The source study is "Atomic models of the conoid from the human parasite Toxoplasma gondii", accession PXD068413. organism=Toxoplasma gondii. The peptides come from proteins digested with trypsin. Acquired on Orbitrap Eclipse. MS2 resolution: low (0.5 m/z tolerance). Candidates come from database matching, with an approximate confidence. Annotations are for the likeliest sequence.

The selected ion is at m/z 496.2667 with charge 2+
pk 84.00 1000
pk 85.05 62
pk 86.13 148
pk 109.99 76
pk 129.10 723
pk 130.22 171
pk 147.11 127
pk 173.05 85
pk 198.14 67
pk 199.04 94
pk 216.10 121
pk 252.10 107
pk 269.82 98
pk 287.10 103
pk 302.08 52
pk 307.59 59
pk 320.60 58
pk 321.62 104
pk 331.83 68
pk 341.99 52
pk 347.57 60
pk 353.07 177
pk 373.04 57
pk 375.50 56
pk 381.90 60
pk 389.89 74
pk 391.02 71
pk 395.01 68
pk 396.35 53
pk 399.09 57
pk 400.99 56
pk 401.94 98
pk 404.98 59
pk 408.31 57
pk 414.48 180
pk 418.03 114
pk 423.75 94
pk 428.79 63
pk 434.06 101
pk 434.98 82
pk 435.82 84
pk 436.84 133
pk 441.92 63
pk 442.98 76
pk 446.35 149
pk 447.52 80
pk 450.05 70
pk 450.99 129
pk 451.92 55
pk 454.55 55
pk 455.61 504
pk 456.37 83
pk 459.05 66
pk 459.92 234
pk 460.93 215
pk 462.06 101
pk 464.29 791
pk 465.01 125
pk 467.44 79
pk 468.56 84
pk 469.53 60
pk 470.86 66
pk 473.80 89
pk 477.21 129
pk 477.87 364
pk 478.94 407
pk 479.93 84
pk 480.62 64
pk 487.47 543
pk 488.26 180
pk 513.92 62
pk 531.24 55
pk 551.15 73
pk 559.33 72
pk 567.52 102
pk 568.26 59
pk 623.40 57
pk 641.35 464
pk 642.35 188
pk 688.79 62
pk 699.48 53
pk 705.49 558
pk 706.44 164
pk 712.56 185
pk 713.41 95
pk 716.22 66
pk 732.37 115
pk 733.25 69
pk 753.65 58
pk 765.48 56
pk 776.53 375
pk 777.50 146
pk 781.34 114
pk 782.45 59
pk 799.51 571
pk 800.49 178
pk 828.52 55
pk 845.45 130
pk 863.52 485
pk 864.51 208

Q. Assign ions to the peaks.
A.
147.11,y(1)
705.49,y(7)
776.53,y(8)
863.52,y(9)
216.10,b(2)
287.10,b(3)
531.24,b(5)
732.37,b(8)
845.45,b(9)
129.10,y(1)-H2O
198.14,b(2)-H2O
828.52,b(9)-NH3
487.47,p-H2O(2+)
86.13,immonium L/I
706.44,y(7)+i
733.25,b(8)+i
777.50,y(8)+i
864.51,y(9)+i

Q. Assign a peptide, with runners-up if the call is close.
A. KSAPM(ox)SGGIK (99%)